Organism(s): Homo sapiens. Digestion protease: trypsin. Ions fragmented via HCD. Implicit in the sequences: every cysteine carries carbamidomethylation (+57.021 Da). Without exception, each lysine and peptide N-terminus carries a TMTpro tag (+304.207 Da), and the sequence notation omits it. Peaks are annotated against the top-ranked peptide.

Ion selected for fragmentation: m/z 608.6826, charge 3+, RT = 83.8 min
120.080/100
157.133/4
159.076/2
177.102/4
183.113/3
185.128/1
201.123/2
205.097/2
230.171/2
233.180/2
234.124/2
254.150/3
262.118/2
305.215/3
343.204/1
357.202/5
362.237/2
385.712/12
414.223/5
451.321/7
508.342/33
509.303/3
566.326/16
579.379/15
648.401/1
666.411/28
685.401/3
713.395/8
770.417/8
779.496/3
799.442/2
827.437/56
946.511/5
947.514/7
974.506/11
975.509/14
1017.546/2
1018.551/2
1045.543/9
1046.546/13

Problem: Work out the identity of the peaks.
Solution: 451.321 is y1 | 508.342 is y2 | 579.379 is y3 | 666.411 is y4 | 779.496 is y5 | 362.237 is b1 | 509.303 is b2 | 566.326 is b3 | 713.395 is b4 | 770.417 is b5 | 827.437 is b6 | 974.506 is b7 | 1045.543 is b8 | 648.401 is y4-H2O | 685.401 is a4 | 799.442 is a6 | 946.511 is a7 | 1017.546 is a8 | 157.133 is int. AI-CO | 159.076 is int. SA | 177.102 is int. FG-CO | 183.113 is int. IS-H2O | 185.128 is int. AI | 201.123 is int. IS | 205.097 is int. FG | 262.118 is int. GFG | 120.080 is immonium F | 305.215 is intact tag | 1018.551 is a8 13C

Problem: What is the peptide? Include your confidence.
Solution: GFGFGGFAISAGK (99%)